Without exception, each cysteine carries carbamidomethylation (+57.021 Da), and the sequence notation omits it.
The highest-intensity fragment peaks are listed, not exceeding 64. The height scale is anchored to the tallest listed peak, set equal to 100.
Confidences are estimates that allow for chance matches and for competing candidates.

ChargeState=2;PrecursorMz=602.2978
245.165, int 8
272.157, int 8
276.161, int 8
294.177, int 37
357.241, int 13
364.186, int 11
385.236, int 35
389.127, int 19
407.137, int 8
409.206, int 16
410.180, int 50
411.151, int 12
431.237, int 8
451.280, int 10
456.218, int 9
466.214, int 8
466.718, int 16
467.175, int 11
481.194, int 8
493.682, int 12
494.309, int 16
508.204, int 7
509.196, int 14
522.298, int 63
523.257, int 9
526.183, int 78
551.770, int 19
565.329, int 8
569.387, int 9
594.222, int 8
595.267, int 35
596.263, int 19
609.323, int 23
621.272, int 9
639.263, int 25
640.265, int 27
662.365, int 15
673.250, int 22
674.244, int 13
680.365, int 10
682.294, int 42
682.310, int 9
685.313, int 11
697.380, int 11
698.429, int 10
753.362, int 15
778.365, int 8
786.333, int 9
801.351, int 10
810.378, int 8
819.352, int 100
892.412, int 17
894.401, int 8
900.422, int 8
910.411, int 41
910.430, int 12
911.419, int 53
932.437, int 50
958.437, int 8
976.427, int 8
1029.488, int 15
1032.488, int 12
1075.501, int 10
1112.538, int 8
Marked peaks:
- y2 +FK, 294.177
- y3 +D, 409.206
- y5 +AD, 595.267
- y6 +S, 682.294
- y7 +H, 819.352
- y7²⁺, 410.180
- y8 +I, 932.437
- y8²⁺, 466.718
- y9²⁺ +L, 523.257
- y10²⁺ +G, 551.770
- b3 +TGL, 272.157
- b4 +I, 385.236
- b5 +H, 522.298
- b6 +S, 609.323
- b7 +A, 680.365
- b9 +DD, 910.430
- y7-H2O, 801.351
- b7-H2O, 662.365
- b9-H2O, 892.412
- int SADD, 389.127
Best hit: TGLIHSADDFK
Est. probability: 0.99
Modified residues: none; Theoretical neutral mass: 1202.5932 Da; Precursor mass error: -10.0 ppm; Share of listed intensity explained: 48%; Measured neutral mass: 1202.581 Da; Order not fixed by the main ion series: F10-K11

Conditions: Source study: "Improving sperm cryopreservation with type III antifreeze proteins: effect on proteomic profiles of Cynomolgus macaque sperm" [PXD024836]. The sample: organism: Macaca fascicularis; material: sperm. Cleaved with trypsin. The measurements were made on timsTOF Pro.